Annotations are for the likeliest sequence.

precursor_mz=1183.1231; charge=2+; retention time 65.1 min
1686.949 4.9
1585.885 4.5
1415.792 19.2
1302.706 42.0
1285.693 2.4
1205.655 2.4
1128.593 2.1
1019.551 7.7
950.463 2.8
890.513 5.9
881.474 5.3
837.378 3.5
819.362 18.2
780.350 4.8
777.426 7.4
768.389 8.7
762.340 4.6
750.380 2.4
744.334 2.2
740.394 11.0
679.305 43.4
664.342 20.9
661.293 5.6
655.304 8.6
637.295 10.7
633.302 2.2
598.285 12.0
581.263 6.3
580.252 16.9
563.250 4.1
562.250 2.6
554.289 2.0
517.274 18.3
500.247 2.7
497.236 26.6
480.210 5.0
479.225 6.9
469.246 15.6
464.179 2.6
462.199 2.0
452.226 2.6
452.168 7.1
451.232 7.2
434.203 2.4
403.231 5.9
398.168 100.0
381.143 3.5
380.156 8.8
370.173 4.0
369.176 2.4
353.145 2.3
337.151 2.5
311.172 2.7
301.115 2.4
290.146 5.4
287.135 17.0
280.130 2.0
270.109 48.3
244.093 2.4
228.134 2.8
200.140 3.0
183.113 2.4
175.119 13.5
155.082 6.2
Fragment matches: y1 +R (175.119), y2 +D (290.146), y3 +L (403.231), y4 +N (517.274), y5 +F (664.342), y6 +L (777.426), y7 +L (890.513), y8 +E (1019.551), y10 +SV (1205.655), y11 +P (1302.706), y12 +L (1415.792), y14 +GI (1585.885), y15 +T (1686.949), b3 +(-17.03)-QAP (280.130), b4 +G (337.151), b7 +DQV (679.305), b8 +T (780.350), b9 +G (837.378), b10 +I (950.463), y4-NH3 (500.247), b7-H2O (661.293), b8-H2O (762.340), b9-H2O (819.362), a2 (155.082), internal QV-CO (200.140), internal QV (228.134), internal DQ (244.093), internal PGD (270.109), internal GDQ (301.115), internal PGDQ (398.168), internal PGDQV (497.236), internal PGDQVT (598.285)
Interpretation: (-17.03)-QAPGDQVTGILPSVELLFNLDR
Match probability: 99%
Competing matches: none
Modifications: cyclisation to pyroglutamate on the N-terminus; Chemical formula: C106H169N27O34; Monoisotopic mass: 2364.2325 Da; Source protein: Growth/differentiation factor 9 (GDF9, O60383); Position in protein: 125-146; Species: Homo sapiens; Order not shown by the fragments: Q1-P3, D5-V7, S13-V14

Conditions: Material from Homo sapiens was analysed. The peptides result from digestion with trypsin. Fragmentation mode: HCD.